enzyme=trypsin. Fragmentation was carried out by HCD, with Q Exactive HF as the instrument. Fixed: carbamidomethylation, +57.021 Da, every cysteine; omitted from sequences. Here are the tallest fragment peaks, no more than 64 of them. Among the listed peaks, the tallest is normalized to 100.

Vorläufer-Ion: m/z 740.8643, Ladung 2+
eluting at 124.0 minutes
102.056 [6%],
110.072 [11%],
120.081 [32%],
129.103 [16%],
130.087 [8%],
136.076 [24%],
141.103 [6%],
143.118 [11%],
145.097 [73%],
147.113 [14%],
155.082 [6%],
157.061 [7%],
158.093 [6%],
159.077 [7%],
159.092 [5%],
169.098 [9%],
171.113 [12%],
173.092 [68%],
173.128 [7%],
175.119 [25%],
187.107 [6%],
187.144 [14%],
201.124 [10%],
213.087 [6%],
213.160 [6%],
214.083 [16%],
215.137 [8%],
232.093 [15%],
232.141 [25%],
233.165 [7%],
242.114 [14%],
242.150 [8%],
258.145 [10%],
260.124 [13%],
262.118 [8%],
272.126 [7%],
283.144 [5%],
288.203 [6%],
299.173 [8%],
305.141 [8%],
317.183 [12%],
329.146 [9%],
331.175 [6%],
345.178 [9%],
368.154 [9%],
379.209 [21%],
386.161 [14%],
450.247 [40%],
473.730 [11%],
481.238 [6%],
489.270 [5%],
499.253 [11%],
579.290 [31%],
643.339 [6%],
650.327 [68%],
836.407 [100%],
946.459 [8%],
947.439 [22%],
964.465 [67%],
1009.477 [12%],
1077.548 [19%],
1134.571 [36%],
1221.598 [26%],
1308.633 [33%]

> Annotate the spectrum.
102.056,imm. E
120.081,imm. F
143.118,internal-GL-CO
145.097,a2
155.082,b2-H2O
158.093,y1-NH3
159.077,internal-AS
159.092,imm. W
171.113,internal-GL
173.092,b2
175.119,y1
214.083,internal-SSG-H2O
232.093,internal-SSG
232.141,y2
242.114,b3-H2O
242.150,internal-LQ
258.145,internal-SGL
260.124,b3
272.126,internal-AEA
299.173,internal-GLQ
329.146,b4-H2O
345.178,internal-SSGL
379.209,y3
450.247,y4
473.730,y8-H2O++
499.253,b6-H2O
579.290,y5
650.327,y6
836.407,y7
946.459,y8-H2O
947.439,y8-NH3
964.465,y8
1077.548,y9
1134.571,y10
1221.598,y11
1308.633,y12

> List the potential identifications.
TASSGLQWAEAFGR
Confidence: high, 99%

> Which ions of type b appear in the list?
b2 and b3.

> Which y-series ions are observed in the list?
y1, y2, y3, y4, y5, y6, y7, y8, y9, y10, y11 and y12.

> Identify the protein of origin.
Putative phospholipase B-like 1 (Y37D8A.2, Q9XWV2, Caenorhabditis elegans), residues 313 to 326.